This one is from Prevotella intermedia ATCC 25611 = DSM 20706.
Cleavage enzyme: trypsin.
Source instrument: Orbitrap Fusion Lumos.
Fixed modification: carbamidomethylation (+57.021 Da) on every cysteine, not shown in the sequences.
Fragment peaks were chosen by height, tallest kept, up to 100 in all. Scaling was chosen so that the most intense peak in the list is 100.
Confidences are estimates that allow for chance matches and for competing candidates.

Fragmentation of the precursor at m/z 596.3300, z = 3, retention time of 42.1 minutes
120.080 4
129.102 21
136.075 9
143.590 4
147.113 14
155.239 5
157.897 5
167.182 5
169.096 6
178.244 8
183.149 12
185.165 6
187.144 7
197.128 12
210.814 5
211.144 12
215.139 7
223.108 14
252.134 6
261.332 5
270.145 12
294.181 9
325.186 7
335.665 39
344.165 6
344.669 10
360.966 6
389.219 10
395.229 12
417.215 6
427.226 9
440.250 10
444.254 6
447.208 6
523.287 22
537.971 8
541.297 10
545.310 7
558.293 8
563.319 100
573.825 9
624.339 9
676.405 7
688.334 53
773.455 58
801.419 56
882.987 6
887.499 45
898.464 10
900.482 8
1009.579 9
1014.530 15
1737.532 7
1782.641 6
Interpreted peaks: {"y5": 563.319, "y7": 773.455, "b7": 801.419, "b6": 688.334, "y8": 887.499, "b6-H2O^2": 335.665, "b5-H2O": 523.287, "y1-H2O": 129.102, "b9": 1014.530, "y1": 147.113, "internal-PAT": 270.145, "internal-PL-CO": 183.149, "internal-PL": 211.144, "internal-PV": 197.128, "y3": 395.229, "b5": 541.297, "b6^2": 344.669, "b4": 440.250, "y2": 294.181, "b6-CH4SO": 624.339, "internal-PVTM(+15.99)L": 558.293, "b8": 900.482, "internal-NPL": 325.186, "y5-H2O": 545.310, "y6": 676.405, "y8^2": 444.254, "internal-PATF": 417.215, "internal-PA": 169.096, "internal-PAT-H2O": 252.134, "immonium F": 120.080}
Candidate peptides:
1. KDPVTM(+15.99)LVNPLPATFK | 99%
Backbone bonds with an ion: 11 of 15 | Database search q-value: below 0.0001 | Precursor neutral mass: 1785.968 Da | Order not fixed by the main ion series: K1-V4, P12-A13